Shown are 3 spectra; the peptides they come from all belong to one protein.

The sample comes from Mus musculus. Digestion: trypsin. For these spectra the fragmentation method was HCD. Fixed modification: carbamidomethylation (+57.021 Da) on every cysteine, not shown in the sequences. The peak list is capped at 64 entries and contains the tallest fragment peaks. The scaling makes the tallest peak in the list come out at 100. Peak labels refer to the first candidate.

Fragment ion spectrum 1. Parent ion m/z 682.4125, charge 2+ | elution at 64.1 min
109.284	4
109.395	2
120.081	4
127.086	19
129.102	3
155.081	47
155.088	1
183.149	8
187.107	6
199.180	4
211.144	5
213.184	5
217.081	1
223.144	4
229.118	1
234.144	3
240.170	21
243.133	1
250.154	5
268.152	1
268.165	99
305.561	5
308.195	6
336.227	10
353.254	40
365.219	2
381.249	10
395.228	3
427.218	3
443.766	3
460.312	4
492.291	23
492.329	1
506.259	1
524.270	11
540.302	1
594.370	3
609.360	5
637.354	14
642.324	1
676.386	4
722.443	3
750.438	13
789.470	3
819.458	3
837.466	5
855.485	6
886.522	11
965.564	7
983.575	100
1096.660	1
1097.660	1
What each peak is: y2 +SK = 234.14 | y4 +IL = 460.31 | y6 +SE = 676.39 | y7 +L = 789.47 | y8 +P = 886.52 | y8^2+ = 443.77 | y9 +P = 983.58 | y9^2+ = 492.29 | y10 +I = 1096.66 | b2 +GP = 155.08 | b3 +L = 268.17 | b4 +I = 381.25 | y1-H2O = 129.10 | y9-H2O = 965.56 | b3-H2O = 250.15 | a2 = 127.09 | a3 = 240.17 | a4 = 353.25 | int. PL-CO = 183.15 | int. PL = 211.14 | int. SE = 217.08 | int. EI = 243.13 | int. IPP = 308.20 | int. PPLS = 395.23 | int. PLSE = 427.22 | int. PPLSE = 524.27 | int. PLSEI = 540.30 | int. PPLSEI = 637.35 | y10 13C = 1097.66
Proposed peptides:
1. GPLIPPLSEILSK [firm]

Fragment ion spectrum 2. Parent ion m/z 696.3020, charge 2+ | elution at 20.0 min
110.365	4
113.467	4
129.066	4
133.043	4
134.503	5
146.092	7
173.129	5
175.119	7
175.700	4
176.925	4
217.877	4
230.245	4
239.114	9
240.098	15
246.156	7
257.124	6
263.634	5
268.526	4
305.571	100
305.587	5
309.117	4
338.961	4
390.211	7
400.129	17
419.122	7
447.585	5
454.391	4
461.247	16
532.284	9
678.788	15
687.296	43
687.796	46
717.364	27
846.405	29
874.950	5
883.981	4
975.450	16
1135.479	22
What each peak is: y1 +R = 175.12 | y3 +SQ = 390.21 | y4 +A = 461.25 | y5 +A = 532.28 | y7 +GQ = 717.36 | y8 +E = 846.41 | y9 +E = 975.45 | y10 +C = 1135.48 | b2 +QQ = 257.12 | b2-H2O = 239.11 | b2-NH3 = 240.10 | b3-NH3 = 400.13 | prec-H2O^2+ = 687.30 | int. CEE = 419.12 | Imm-C(cam) = 133.04 | prec-H2O^2+ 13C = 687.80
Proposed peptides:
1. QQCEEGQAASQR [firm]

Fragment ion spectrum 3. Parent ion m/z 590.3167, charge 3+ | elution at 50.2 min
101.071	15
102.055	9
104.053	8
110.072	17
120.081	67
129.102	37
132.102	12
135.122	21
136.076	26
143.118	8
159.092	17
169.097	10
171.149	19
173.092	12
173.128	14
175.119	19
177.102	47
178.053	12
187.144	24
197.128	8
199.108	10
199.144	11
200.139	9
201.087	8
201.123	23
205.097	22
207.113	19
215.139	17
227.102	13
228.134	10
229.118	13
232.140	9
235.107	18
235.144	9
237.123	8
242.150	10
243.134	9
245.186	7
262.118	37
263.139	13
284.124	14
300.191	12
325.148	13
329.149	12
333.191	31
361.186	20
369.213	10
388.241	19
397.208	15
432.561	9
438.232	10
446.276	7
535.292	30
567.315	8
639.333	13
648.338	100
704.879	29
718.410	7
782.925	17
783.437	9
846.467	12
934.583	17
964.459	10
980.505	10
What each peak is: y1 +R = 175.12 | y2 +G = 232.14 | y3 +R = 388.24 | y10^2+ = 535.29 | y12^2+ +PE = 648.34 | y13^2+ +I = 704.88 | y15^2+ +GV = 782.93 | b2 +GF = 205.10 | b3 +G = 262.12 | b4 +V = 361.19 | y4-H2O^2+ = 243.13 | y12-H2O^2+ = 639.33 | a2 = 177.10 | a4 = 333.19 | int. PEG = 284.12 | int. IPEG = 397.21 | int. PEGLVA = 567.32 | Imm-E = 102.06 | Imm-F = 120.08
Proposed peptides:
1. GFGVIPEGLVAPEDRGR [firm]

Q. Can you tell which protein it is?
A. EMILIN-3 (Emilin3, P59900).

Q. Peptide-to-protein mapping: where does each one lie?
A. GFGVIPEGLVAPEDRGR (218-234), GPLIPPLSEILSK (235-247), QQCEEGQAASQR (332-343).

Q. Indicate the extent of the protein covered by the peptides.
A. 42 of 758 residues; coverage 6%.